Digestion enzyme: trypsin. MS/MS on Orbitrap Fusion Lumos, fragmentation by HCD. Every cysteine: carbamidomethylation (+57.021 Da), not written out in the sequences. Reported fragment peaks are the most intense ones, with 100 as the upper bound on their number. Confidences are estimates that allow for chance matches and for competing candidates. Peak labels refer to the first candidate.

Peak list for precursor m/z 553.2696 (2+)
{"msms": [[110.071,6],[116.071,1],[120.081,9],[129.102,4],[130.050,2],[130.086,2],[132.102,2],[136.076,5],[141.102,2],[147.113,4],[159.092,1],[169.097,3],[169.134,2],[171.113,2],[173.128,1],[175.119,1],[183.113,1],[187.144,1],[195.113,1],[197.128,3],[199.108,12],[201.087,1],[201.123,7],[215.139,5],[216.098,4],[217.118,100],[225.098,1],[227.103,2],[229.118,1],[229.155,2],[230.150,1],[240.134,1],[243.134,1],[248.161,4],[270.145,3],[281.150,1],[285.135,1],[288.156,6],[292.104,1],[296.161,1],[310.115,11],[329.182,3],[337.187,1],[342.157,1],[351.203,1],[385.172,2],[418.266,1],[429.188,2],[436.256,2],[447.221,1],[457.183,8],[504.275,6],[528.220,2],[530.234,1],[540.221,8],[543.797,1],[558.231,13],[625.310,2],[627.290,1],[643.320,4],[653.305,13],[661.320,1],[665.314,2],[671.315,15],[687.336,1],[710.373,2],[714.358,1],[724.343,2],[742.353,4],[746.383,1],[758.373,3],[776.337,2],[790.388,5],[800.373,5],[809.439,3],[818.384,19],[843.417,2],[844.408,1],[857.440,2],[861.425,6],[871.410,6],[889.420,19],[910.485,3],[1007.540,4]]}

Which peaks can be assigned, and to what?
y2 +PT at 217.118, y3 +A at 288.156, b3 +DGH at 310.115, b4 +F at 457.183, b5 +T at 558.231, b6 +L at 671.315, b7 +F at 818.384, b8 +A at 889.420, y2-H2O at 199.108, y3-H2O at 270.145, b3-H2O at 292.104, b5-H2O at 540.221, b6-H2O at 653.305, b7-H2O at 800.373, b8-H2O at 871.410, a4 at 429.188, a5 at 530.234, a6 at 643.320, a7 at 790.388, a8 at 861.425, internal-AP-CO at 141.102, internal-AP at 169.097, internal-TL-CO at 187.144, internal-TL-H2O at 197.128, internal-TL at 215.139, internal-HF at 285.135, internal-GHF at 342.157, Imm-H at 110.071, Imm-F at 120.081

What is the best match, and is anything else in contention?
DGHFTLFAPT
How sure: 99%

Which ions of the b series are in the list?
b3, b4, b5, b6, b7 and b8.

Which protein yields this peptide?
Periostin (POSTN, Q15063), residues 266 to 275.

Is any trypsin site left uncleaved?
Count: 0.

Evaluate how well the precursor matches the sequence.
We calculate m/z 553.2693, so the error is +0.6 ppm.